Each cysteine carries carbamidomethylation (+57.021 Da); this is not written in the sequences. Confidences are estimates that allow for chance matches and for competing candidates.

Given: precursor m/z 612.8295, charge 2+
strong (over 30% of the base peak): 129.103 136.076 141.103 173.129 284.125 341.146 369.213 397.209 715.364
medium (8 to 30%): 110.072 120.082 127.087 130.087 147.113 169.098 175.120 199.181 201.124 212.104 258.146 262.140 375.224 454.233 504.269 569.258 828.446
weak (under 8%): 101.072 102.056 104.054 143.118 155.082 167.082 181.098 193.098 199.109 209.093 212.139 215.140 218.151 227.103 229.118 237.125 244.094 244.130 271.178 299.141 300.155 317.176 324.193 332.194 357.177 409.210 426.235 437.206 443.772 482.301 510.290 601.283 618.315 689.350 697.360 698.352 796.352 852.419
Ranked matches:
* PADLIPNELDK | 0.99
Modifications: none | Monoisotopic mass: 1223.6398 Da | Precursor mass error: +3.8 ppm | Matched intensity: 68% | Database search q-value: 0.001 | Protein match: Oxaloacetate decarboxylase alpha subunit (HMPREF9195_00923, A0AA87TF37) | Order not shown by the fragments: P1-A2
Fragment matches:
102.06 immonium E
129.10 y1-18
130.09 y1-17
141.10 a2
147.11 y1
169.10 b2
201.12 internal DL-28
212.10 internal PN
229.12 internal DL
244.09 internal NE
244.13 y2-18
262.14 y2
284.13 b3
300.16 internal ADL
341.15 internal PNE
357.18 internal NEL
369.21 a4
375.22 y3
397.21 b4
454.23 internal IPNE
482.30 a5
504.27 y4
510.29 b5
569.26 internal PNELD
601.28 y5-17
618.32 y5
697.36 y6-18
715.36 y6
828.45 y7

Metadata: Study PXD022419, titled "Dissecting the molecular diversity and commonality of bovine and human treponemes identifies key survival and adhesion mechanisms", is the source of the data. Sample conditions: material: cell pellet. Proteins were cut into peptides with trypsin. The mass spectrometer was Q Exactive.